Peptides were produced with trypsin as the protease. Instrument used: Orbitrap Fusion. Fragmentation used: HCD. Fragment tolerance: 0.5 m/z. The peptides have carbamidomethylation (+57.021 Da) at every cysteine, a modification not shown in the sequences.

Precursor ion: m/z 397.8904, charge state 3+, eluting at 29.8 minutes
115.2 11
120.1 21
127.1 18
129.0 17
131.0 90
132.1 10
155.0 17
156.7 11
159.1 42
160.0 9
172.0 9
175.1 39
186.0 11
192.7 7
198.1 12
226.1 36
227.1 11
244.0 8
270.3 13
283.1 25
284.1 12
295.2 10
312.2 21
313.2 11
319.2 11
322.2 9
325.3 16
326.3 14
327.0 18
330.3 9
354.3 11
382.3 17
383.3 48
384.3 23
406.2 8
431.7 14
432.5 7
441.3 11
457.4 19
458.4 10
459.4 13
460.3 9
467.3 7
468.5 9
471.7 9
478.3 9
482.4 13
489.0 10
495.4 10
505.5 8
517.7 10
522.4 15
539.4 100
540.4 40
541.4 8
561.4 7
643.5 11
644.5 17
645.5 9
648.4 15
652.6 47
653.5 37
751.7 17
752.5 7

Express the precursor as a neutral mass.
It is 1190.649 Da, since (m/z − 1.00728) × 3 gives that value.

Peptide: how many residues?
12 amino acid residues.

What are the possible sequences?
#1 SAGPQVLGVAHR	99%

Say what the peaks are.
175.1 [y1], 312.2 [y2], 383.3 [y3], 482.4 [y4], 539.4 [y5], 652.6 [y6], 327.0 [y6++], 751.7 [y7], 489.0 [y9++], 517.7 [y10++], 159.1 [b2], 441.3 [b5], 198.1 [b3-H2O], 131.0 [a2], 295.2 [b4-H2O or y2-NH3]

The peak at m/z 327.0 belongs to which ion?
m/z 327.0: y6++, the last 6 residues (LGVAHR), charge 2+.

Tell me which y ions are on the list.
y1, y2, y3, y4, y5, y6, y7, y9 and y10.